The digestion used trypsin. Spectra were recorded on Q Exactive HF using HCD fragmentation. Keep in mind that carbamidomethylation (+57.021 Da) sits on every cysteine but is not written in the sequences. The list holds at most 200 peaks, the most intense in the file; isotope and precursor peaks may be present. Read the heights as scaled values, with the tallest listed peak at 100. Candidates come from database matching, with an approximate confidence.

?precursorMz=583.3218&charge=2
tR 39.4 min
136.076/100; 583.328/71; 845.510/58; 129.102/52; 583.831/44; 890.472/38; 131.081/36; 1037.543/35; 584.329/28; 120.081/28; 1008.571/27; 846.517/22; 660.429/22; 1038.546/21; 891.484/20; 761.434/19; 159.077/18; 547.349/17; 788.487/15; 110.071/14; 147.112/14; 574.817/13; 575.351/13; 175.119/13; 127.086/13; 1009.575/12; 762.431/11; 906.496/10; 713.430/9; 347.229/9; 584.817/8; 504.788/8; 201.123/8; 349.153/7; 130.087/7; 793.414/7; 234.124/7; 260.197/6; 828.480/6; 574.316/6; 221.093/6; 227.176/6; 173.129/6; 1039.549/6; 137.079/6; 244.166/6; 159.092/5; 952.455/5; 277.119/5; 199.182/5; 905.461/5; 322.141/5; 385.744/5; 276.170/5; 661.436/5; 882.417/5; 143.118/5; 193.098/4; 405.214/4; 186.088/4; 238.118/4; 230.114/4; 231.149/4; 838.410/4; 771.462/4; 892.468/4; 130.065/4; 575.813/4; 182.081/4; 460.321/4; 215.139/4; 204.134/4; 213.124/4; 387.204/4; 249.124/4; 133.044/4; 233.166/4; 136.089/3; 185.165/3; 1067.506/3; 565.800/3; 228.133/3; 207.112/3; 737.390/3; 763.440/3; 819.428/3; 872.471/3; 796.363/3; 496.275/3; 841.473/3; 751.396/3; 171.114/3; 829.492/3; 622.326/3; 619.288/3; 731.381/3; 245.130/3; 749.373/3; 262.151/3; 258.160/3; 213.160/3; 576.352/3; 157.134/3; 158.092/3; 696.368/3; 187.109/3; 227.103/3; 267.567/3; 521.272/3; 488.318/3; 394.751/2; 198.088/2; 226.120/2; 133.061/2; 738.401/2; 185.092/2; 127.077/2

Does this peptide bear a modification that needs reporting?
Modifications to report: none.

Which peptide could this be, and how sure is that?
{"KFEWSIISR": 0.99}

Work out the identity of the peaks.
y7 at 890.472, y8 at 1037.543, F immonium at 120.081, y8 isotope at 1038.546, y6 at 761.434, y5 at 575.351, y1 at 175.119, y6 isotope at 762.431, prec-H2O++ at 574.316, y8 2nd isotope at 1039.549, W immonium at 159.092, b2 at 276.170, b3 at 405.214, b3-H2O at 387.204, y6 2nd isotope at 763.440, y7-H2O at 872.471, y2 at 262.151, b2-H2O at 258.160, y5 isotope at 576.352, y1-NH3 at 158.092, y4 at 488.318

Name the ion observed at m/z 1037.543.
That's y8 at m/z 1037.543, in other words the last 8 residues (FEWSIISR), charge 1+.

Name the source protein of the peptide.
SAC domain-containing protein (sacm1lb, A0A8D3B4R0), residues 213 to 221; number of other genes with the same peptide: 1.